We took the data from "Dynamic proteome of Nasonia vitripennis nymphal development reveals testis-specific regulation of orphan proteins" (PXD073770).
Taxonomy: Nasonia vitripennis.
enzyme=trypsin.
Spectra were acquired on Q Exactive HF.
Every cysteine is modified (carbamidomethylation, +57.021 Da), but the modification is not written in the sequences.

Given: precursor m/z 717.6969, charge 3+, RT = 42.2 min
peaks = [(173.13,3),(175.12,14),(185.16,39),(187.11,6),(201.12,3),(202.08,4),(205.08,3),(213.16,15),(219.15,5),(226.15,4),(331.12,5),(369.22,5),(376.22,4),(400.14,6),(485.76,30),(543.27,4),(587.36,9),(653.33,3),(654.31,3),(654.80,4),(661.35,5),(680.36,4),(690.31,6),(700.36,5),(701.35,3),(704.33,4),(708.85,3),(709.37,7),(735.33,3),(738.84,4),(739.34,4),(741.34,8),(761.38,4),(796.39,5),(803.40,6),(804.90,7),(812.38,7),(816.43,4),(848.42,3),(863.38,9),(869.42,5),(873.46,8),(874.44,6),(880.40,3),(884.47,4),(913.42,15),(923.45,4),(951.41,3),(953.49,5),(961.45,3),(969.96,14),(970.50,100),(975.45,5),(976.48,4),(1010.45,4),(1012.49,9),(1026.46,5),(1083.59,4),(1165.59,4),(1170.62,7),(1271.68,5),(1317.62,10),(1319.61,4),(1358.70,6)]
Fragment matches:
y1	175.12
y5	587.36
y7	816.43
y8	873.46
y9	970.50
y9(2+)	485.76
y10	1083.59
y11	1170.62
y12	1271.68
y13	1358.70
y14(2+)	761.38
y15(2+)	804.90
y16(2+)	869.42
y18(2+)	969.96
b2	213.16
b5	543.27
b8	880.40
y9-NH3	953.49
y15-NH3(2+)	796.39
y18-NH3(2+)	961.45
b8-NH3	863.38
b13-H2O	1317.62
a2	185.16
int. SI-CO	173.13
int. VS	187.11
int. SI	201.12
int. SN	202.08
int. SNE	331.12
Leading candidate: LVSNESYSTSIPGNDLGNKR - very strong, 99%
Molecular formula: C90H147N27O34
Precursor error: +3.9 ppm
Intensity explained: 65%
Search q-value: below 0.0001
From protein: PWWP domain-containing protein (A0A7M7Q6D9)
Location: 2043-2062
Taxon: Nasonia vitripennis
Observed mass: 2150.069 Da
Residues whose order the peaks leave open: L1-V2, S3-N4, N14-D15, L16-K19